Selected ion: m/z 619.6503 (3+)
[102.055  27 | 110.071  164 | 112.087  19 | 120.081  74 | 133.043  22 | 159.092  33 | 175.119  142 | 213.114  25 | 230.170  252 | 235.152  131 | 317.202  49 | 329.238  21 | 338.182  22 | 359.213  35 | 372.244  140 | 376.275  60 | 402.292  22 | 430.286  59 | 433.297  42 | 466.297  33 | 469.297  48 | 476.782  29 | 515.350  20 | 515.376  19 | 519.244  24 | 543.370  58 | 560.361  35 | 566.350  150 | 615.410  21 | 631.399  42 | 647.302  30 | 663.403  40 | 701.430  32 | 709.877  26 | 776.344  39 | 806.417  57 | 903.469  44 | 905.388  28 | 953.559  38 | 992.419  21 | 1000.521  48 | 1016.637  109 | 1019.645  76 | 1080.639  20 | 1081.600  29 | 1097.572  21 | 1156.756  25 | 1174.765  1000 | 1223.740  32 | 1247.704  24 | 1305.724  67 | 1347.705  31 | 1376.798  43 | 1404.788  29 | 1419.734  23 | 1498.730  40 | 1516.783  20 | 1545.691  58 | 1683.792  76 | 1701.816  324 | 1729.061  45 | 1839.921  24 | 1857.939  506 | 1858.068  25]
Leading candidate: (tmt)-EC(cam)QEESFWK(tmt)R (0.90)
Mods: a TMT 6/10/11-plex tag on the N-terminus, carbamidomethylation on C2 and a TMT 6/10/11-plex tag on K9
Elemental formula: C76[13C]8H127N19[15N]2O24S
Calculated mass: 1855.9293 Da
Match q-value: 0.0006
Taxon: Homo sapiens
Measured neutral mass: 1855.929 Da
Order taken from the database: F7-K9
Peaks accounted for: 102.055: immonium E | 112.087: immonium R-NH3 | 120.081: immonium F | 133.043: immonium C(cam) | 159.092: immonium W | 175.119: y1 | 230.170: tag ion | 359.213: b1 | 476.782: y5++ | 515.350: y2-NH3 | 519.244: b2 | 647.302: b3 | 701.430: y3-NH3 | 776.344: b4 | 905.388: b5 | 992.419: b6 | 1081.600: y6 | 1498.730: y9

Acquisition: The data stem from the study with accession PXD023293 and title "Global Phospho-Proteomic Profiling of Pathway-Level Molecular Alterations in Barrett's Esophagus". Derived from Homo sapiens. Conditions of this sample: material: esophageal biopsy; multiplexed: Barrett's esophagus, paired adjacent normal and non-Barrett's control biopsies. The proteins underwent trypsin digestion. Acquired on Q Exactive HF-X. Multiply charged fragments may be listed at their singly charged m/z, since the data were charge-deconvoluted.